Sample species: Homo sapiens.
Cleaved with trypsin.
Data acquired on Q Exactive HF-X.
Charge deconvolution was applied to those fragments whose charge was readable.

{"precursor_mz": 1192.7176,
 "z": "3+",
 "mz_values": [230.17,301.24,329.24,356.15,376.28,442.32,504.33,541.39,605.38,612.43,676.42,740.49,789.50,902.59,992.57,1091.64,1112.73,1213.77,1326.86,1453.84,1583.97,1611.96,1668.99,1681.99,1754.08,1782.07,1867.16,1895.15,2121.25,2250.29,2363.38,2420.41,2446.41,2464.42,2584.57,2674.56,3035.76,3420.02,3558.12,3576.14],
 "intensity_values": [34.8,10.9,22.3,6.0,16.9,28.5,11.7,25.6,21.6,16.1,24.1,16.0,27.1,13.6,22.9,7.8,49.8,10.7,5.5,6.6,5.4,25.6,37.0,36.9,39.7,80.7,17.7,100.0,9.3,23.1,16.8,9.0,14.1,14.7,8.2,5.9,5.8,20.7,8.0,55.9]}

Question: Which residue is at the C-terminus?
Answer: K (lysine).

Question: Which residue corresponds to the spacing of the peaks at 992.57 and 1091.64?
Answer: Spacing 99.07 -> valine (V), residue mass 99.07.

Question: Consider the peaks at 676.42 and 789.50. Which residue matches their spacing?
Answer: With a residue mass of 113.08, leucine or isoleucine (L/I) matches the gap of 113.08.

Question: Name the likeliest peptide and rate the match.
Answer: {"(tmt)-VLVAQHDVYK(tmt)GLLPEELTPLILATQK(tmt)": "99%"}

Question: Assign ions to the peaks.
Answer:
376.28  y1
504.33  y2
605.38  y3
676.42  y4
789.50  y5
902.59  y6
1112.73  y8
1213.77  y9
1326.86  y10
1681.99  y13
2584.57  y19
3035.76  y23
329.24  b1
442.32  b2
541.39  b3
612.43  b4
740.49  b5
992.57  b7
1091.64  b8
1611.96  b10
1668.99  b11
1782.07  b12
1895.15  b13
2121.25  b15
2250.29  b16
2363.38  b17
2464.42  b18
2674.56  b20
2446.41  b18-H2O
301.24  a1
1583.97  a10
1754.08  a12
1867.16  a13
3576.14  parent
356.15  internal-PEE
230.17  cleaved tag

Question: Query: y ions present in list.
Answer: y1, y2, y3, y4, y5, y6, y8, y9, y10, y13, y19 and y23.

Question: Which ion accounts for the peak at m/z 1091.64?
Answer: Ion: b8. m/z: 1091.64. Corresponds to the first 8 residues (VLVAQHDV), charge 1+.

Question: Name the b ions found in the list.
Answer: b1, b2, b3, b4, b5, b7, b8, b10, b11, b12, b13, b15, b16, b17, b18 and b20.

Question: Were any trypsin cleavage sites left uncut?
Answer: No cut occurred after K10, so the count is 1.